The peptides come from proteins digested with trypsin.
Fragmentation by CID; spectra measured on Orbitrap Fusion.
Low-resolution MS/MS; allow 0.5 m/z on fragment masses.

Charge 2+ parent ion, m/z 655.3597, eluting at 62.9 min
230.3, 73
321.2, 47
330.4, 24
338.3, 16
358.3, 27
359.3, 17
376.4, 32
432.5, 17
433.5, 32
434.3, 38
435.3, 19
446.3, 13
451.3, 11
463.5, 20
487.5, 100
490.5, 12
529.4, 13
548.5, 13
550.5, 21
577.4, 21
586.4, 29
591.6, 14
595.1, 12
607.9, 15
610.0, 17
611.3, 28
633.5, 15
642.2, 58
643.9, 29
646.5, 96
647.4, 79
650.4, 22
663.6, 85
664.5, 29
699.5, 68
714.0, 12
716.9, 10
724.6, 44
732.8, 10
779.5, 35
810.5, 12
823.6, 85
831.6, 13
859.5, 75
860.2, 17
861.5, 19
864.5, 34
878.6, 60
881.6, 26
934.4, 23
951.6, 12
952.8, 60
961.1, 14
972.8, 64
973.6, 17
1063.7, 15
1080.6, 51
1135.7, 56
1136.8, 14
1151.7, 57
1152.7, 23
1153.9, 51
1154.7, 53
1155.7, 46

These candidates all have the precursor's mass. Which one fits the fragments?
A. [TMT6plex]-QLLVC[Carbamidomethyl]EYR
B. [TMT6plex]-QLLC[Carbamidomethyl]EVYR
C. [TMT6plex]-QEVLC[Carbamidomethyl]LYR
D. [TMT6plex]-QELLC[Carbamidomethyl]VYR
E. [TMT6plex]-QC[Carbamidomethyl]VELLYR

(C)

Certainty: 0.99
Fragment annotation: 330.4 [a1+]; 338.3 [y2+]; 358.3 [b1+]; 433.5 [y3-H2O+]; 451.3 [y3+]; 487.5 [b2+]; 586.4 [b3+]; 611.3 [y4+]; 646.5 [precursor-H2O++]; 699.5 [b4+]; 724.6 [y5+]; 823.6 [y6+]; 859.5 [b5+]; 952.8 [y7+]; 972.8 [b6+]; 973.6 [b6+ iso1]; 1135.7 [b7+]; 1136.8 [b7+ iso1]